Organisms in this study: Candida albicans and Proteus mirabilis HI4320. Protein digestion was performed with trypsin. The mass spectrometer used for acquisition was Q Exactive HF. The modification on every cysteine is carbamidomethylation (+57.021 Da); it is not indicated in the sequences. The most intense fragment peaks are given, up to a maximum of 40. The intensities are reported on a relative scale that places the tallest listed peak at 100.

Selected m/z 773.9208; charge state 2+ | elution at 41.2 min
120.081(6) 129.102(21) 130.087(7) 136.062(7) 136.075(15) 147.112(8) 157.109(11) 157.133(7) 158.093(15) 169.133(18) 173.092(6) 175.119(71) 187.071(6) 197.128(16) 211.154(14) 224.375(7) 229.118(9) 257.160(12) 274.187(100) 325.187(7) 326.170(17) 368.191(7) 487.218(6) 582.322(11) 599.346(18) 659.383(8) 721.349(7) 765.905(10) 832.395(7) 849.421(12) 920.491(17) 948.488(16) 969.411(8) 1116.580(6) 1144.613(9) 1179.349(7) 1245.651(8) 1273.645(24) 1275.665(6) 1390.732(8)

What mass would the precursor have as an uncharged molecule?
Take the m/z, subtract 1.00728, multiply what remains by 2, and you get 1545.827 Da.

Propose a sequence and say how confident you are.
#1 RVGGSTYQVPVEVR (confidence 99%)

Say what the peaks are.
ion	m/z
imm. Y	136.08
y1-H2O	157.11
y1-NH3	158.09
int VP-CO	169.13
y1	175.12
int VP	197.13
int VE	229.12
y2-NH3	257.16
y2	274.19
int QVP	325.19
int PVE	326.17
y5-NH3	582.32
y5	599.35
b8-NH3	832.40
b8	849.42
a9	920.49
b9	948.49
b11	1144.61
a12	1245.65
b12	1273.65
y13	1390.73

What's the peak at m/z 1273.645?
The m/z 1273.645 peak is b12, meaning the first 12 residues (RVGGSTYQVPVE), charge 1+.

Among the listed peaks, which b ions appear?
b8, b9, b11 and b12.

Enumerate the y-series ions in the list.
y1, y2, y5 and y13.